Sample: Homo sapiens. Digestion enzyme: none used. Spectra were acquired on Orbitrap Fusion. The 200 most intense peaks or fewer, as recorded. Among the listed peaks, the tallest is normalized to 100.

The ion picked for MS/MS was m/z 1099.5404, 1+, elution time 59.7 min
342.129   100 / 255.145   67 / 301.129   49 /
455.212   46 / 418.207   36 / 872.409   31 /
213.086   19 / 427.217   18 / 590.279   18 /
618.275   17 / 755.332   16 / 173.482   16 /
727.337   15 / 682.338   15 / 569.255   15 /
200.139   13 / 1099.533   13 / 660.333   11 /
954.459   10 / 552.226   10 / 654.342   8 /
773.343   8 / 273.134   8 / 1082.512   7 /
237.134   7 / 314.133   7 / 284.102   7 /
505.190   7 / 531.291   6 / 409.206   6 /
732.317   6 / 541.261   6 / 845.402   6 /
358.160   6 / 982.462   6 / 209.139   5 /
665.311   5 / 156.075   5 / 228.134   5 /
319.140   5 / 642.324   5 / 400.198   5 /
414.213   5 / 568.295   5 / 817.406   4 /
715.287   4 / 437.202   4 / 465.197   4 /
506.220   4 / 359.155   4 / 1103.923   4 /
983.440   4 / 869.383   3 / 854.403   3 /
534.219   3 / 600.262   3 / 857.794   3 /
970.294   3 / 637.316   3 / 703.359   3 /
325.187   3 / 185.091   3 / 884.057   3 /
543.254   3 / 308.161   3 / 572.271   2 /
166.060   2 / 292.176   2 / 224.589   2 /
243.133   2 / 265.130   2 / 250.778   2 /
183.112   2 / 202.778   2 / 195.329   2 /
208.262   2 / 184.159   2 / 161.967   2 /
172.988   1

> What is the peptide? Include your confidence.
NLPDEIYHV
Probability: 99%

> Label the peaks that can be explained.
342.129	int. PDE
255.145	y2
455.212	int. LPDE
418.207	y3
872.409	y7
618.275	int. PDEIY
755.332	int. PDEIYH
682.338	b6
569.255	b5
200.139	a2
1099.533	precursor
660.333	y5
954.459	a8
552.226	b5-NH3
654.342	a6
1082.512	precursor-NH3
237.134	y2-H2O
531.291	y4
541.261	a5
845.402	b7
358.160	int. DEI
982.462	b8
665.311	b6-NH3
228.134	b2
642.324	y5-H2O
400.198	y3-H2O
414.213	int. IYH
817.406	a7
854.403	y7-H2O
325.187	b3
543.254	int. EIYH

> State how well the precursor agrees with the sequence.
The m/z calculates to 1099.5419, so the error is -1.3 ppm.

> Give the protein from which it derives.
N-terminal Xaa-Pro-Lys N-methyltransferase 1 (NTMT1, Q9BV86), residues 209 to 217.

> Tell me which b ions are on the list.
b2, b3, b5, b6, b7 and b8.